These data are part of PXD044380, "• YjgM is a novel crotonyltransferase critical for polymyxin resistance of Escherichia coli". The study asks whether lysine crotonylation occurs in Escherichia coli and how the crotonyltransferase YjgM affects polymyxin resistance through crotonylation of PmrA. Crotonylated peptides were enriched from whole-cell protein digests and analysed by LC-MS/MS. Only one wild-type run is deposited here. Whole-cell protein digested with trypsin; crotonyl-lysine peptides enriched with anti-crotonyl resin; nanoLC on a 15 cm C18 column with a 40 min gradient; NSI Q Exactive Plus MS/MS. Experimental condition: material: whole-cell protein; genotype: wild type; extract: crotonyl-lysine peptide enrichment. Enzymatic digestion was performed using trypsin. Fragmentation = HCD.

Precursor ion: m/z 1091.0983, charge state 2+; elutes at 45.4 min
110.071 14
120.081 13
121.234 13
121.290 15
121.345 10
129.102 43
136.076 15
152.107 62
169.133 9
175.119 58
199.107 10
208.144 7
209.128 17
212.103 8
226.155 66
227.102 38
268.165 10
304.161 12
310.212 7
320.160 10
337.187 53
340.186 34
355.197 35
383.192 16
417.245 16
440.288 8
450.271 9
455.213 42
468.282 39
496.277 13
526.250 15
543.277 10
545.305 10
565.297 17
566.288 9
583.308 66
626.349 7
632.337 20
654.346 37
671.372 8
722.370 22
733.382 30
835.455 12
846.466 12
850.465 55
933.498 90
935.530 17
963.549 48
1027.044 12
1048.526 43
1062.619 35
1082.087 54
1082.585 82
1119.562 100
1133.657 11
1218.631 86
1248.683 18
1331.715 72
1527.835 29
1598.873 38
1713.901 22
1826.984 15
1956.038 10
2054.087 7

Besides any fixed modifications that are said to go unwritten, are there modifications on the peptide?
Yes. Reportable: crotonylation on K7.

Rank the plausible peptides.
* KPELDAK[Crotonyl]LVADSITSQLER | probable, 90%

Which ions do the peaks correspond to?
y1: 175.119
PE-CO internal: 199.107
b2-H2O: 208.144
b2-NH3: 209.128
b2: 226.155
PE internal: 227.102
AK[Crotonyl] internal: 268.165
y2: 304.161
K[Crotonyl]L internal: 310.212
b3-H2O: 337.187
PEL internal: 340.186
b3: 355.197
DAK[Crotonyl] internal: 383.192
y3: 417.245
a4: 440.288
b4-H2O: 450.271
PELD internal: 455.213
b4: 468.282
LDAK[Crotonyl] internal: 496.277
PELDA internal: 526.250
y4: 545.305
b5-H2O: 565.297
b5: 583.308
a6: 626.349
y5: 632.337
b6: 654.346
PELDAK[Crotonyl] internal: 722.370
y6: 733.382
y7: 846.466
b7: 850.465
y8: 933.498
b8: 963.549
y18++: 1027.044
y9: 1048.526
b9: 1062.619
prec-H2O++: 1082.087
prec-NH3++: 1082.585
y10: 1119.562
b10: 1133.657
y11: 1218.631
b11: 1248.683
y12: 1331.715
y13: 1527.835
y14: 1598.873
y15: 1713.901
y16: 1826.984
y17: 1956.038

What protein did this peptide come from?
Small ribosomal subunit protein uS3 (rpsC, P0A7V5), residues 108 to 126.

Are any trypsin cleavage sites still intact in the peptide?
None.